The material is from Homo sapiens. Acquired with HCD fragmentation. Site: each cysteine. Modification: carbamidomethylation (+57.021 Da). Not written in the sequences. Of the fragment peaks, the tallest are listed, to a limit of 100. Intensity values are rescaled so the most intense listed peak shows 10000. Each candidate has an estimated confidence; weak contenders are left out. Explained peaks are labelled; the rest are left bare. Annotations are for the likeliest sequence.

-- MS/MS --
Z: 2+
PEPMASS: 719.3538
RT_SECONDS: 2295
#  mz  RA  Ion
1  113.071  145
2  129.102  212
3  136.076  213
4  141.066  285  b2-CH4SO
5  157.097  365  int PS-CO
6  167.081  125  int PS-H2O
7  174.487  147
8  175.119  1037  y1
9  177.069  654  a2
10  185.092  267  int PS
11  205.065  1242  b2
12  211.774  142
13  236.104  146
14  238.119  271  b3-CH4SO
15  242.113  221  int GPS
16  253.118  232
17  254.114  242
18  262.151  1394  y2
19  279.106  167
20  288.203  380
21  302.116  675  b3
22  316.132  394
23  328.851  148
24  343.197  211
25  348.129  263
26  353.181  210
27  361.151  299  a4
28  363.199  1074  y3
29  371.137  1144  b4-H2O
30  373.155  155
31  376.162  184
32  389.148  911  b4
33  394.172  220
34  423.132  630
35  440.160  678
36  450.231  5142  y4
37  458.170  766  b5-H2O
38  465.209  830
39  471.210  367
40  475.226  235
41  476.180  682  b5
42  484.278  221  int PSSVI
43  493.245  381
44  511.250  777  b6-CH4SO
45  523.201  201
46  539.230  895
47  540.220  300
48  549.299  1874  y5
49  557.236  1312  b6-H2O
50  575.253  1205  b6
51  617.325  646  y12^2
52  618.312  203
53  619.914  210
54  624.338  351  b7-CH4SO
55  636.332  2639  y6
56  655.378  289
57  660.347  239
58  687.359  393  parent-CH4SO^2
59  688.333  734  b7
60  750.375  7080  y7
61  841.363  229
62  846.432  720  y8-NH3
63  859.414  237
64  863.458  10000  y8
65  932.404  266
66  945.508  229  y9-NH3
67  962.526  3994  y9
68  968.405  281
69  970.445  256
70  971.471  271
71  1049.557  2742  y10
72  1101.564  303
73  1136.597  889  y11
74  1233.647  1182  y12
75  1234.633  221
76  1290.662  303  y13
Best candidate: M[+15.9949]GPSSVINSVSTSR (confidence 0.99)
Modified residues: oxidation on M1 | Formula: C57H100N18O23S | Mass error: +0.1 ppm | Matched intensity: 83% | Taxon: Homo sapiens | Order not fixed by the main ion series: none